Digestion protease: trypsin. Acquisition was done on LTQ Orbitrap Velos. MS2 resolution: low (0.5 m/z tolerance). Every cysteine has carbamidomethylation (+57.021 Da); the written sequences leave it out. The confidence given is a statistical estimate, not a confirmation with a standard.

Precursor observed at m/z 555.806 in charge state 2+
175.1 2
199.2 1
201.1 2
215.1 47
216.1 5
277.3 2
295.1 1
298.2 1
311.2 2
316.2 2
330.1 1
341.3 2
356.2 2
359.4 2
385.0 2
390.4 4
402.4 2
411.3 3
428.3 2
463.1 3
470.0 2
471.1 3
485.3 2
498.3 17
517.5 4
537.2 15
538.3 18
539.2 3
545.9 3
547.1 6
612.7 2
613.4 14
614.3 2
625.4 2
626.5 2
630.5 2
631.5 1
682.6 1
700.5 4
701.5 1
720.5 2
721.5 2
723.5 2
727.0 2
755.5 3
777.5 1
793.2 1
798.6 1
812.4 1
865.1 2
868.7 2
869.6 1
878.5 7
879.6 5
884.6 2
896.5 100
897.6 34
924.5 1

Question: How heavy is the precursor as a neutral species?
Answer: 1109.597 Da, found by subtracting 1.00728 from the m/z and multiplying the difference by 2.

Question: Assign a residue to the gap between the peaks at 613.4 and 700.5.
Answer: The peaks are 87.1 apart, matching serine (S) with residue mass 87.0.

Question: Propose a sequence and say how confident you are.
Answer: ELLEQSPVPV
Confidence: 99%
Next best: none found

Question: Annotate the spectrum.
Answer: 896.5 -> b8, 215.1 -> y2 or a2, 897.6 -> b8 13C, 498.3 -> y5, 613.4 -> b5, 878.5 -> b8-H2O, 700.5 -> b6, 411.3 -> y4, 755.5 -> y7, 614.3 -> b5 13C, 626.5 -> y6, 485.3 -> b4, 356.2 -> b3, 701.5 -> b6 13C